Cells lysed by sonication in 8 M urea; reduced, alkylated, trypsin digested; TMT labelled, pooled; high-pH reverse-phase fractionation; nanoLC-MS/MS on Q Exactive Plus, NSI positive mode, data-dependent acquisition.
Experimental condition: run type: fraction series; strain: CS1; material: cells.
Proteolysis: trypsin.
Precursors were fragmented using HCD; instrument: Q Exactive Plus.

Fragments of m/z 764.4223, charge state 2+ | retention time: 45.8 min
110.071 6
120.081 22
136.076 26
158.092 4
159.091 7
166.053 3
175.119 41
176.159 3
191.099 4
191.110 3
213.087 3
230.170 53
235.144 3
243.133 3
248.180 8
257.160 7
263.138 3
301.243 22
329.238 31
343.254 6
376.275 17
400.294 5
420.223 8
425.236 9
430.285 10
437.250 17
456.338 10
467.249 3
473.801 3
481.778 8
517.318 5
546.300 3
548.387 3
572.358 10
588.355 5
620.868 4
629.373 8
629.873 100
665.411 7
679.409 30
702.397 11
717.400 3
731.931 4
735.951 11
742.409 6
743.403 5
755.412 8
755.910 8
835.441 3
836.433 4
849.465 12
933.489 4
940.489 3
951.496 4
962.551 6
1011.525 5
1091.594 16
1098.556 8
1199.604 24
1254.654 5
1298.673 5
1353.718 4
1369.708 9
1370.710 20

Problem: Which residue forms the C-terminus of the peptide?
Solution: Residue: arginine (R).

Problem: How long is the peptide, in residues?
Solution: A total of 11 residues.

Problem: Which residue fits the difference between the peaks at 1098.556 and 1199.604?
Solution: The gap equals 101.048 and corresponds to threonine (T), which has a residue mass of 101.048.

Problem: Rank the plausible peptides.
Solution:
1. [TMT6plex]-VTSANFLEYVR 0.99

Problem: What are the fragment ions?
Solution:
y1 175.12
y3 437.25
y7 940.49
y8 1011.53
y9 1098.56
y10 1199.60
b1 329.24
b2 430.29
b3 517.32
b4 588.36
b5 702.40
b6 849.47
b7 962.55
b8 1091.59
b9 1254.65
b10 1353.72
y1-17 158.09
y2-17 257.16
y3-17 420.22
a1 301.24
precursor-18^2 755.41
precursor-17^2 755.91
int(YV-28) 235.14
int(LE) 243.13
int(YV) 263.14
imm(F) 120.08
imm(Y) 136.08
cleaved tag 230.17

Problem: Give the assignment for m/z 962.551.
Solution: m/z 962.551 corresponds to b7, i.e. the first 7 residues (VTSANFL), charge 1+.

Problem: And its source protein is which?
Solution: Peptidyl-prolyl cis-trans isomerase (DQK91_13700, A0A6P1ZFC3), residues 22 to 32.

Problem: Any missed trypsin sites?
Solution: No missed sites.